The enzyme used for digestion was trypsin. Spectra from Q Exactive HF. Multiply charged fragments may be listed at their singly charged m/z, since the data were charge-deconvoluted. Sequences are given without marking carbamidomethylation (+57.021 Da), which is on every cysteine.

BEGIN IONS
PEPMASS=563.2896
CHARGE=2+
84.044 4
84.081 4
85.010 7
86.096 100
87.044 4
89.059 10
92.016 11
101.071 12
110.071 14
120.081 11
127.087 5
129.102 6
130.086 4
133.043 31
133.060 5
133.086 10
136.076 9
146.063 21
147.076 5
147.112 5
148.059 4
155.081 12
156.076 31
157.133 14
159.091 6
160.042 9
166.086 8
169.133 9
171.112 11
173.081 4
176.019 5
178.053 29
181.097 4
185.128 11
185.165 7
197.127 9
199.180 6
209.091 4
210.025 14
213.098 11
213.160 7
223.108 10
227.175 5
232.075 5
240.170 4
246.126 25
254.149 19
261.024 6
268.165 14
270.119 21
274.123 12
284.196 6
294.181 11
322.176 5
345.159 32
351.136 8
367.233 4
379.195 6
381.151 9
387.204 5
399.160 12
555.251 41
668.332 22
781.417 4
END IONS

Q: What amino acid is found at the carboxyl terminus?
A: H = histidine.

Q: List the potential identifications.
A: LACLIGVEGGH, 0.99

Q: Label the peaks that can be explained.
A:
* 156.076 = y1
* 213.098 = y2
* 270.119 = y3
* 399.160 = y4
* 555.251 = y6
* 668.332 = y7
* 781.417 = y8
* 185.128 = b2
* 345.159 = b3
* 381.151 = y4-H2O
* 157.133 = a2
* 171.112 = int IG
* 199.180 = int LI-CO
* 227.175 = int LI
* 232.075 = int AC
* 246.126 = int CL-CO
* 274.123 = int CL
* 284.196 = int LIG
* 387.204 = int CLI
* 84.044 = E-H2O immonium
* 86.096 = L/I immonium
* 110.071 = H immonium
* 133.043 = C(cam) immonium